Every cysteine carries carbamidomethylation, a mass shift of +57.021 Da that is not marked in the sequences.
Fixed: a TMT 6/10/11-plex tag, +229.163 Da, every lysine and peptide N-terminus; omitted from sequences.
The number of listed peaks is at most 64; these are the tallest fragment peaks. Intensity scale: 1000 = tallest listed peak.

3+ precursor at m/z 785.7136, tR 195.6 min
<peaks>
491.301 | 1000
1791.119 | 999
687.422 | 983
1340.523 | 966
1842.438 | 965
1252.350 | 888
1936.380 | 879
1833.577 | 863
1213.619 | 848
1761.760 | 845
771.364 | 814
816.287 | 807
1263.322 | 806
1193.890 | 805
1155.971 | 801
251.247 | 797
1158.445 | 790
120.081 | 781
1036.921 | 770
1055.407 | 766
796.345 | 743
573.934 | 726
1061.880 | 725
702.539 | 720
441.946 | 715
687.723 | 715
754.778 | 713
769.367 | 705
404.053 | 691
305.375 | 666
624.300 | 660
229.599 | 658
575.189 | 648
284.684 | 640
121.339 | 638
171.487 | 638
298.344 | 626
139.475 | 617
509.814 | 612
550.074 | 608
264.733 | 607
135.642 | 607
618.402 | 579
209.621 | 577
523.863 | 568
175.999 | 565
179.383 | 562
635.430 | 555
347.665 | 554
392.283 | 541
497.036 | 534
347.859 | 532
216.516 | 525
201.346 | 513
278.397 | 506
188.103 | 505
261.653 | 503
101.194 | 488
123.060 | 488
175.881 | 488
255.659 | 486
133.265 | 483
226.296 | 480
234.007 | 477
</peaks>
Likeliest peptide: SFCFVEFEDYDPVDK
Assignment confidence: strong
Not ruled out: none
Mods: only the fixed ones
Matched intensity: 10%
Species: Mytilus galloprovincialis
Neutral mass: 2354.119 Da
Stretches of unproven order: S1-C3, V5-D11, P12-V13, D14-K15
Explained peaks: [(120.081, "immonium F"), (491.301, "y2"), (624.300, "b3"), (687.422, "y4"), (771.364, "b4")]

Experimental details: Sample species: Mytilus galloprovincialis. The sample: run type: fraction series; material: gills; mixed conditions: control, solvent control (acetone) and TDCPP 10 µg/L at 7 and 28 days; extract: high pH reversed-phase peptide fraction; fraction: fraction 4. Proteolysis: trypsin. Instrument used: LTQ Orbitrap Elite.